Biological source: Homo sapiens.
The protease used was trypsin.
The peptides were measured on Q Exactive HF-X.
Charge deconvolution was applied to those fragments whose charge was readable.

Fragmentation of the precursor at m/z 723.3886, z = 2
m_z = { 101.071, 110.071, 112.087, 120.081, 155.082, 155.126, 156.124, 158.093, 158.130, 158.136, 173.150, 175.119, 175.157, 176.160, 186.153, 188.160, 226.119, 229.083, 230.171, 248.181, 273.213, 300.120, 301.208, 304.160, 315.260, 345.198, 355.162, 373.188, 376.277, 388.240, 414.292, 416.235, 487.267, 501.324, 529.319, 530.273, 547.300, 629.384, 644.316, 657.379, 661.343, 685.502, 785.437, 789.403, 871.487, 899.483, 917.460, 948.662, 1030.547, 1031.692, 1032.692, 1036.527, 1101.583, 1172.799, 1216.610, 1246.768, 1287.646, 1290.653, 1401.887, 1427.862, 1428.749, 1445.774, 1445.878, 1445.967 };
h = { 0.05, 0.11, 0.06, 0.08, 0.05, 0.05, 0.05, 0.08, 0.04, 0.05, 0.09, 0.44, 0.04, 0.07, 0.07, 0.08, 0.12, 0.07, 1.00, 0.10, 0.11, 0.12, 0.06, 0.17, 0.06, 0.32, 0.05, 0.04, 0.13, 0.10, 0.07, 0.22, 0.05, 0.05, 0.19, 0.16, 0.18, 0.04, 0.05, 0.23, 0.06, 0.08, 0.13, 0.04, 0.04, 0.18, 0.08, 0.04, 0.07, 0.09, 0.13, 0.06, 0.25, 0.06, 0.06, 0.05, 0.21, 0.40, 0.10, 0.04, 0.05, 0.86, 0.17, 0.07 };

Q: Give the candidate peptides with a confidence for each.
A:
1. [TMT6plex]-DALQQNPGAFR	99%

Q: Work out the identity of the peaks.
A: [(175.119, "y1"), (547.300, "y5"), (661.343, "y6"), (789.403, "y7"), (917.460, "y8"), (1030.547, "y9"), (1101.583, "y10"), (345.198, "b1"), (416.235, "b2"), (529.319, "b3"), (657.379, "b4"), (785.437, "b5"), (899.483, "b6"), (158.093, "y1-NH3"), (530.273, "y5-NH3"), (644.316, "y6-NH3"), (1036.527, "b8-NH3"), (388.240, "a2"), (501.324, "a3"), (629.384, "a4"), (871.487, "a6"), (1445.774, "precursor"), (226.119, "internal-PGA"), (373.188, "internal-PGAF"), (101.071, "imm Q"), (112.087, "imm R-NH3"), (120.081, "imm F"), (230.171, "tag ion")]

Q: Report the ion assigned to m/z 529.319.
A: m/z 529.319 = b3; the first 3 residues (DAL), charge 1+.

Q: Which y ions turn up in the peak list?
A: y1, y5, y6, y7, y8, y9 and y10.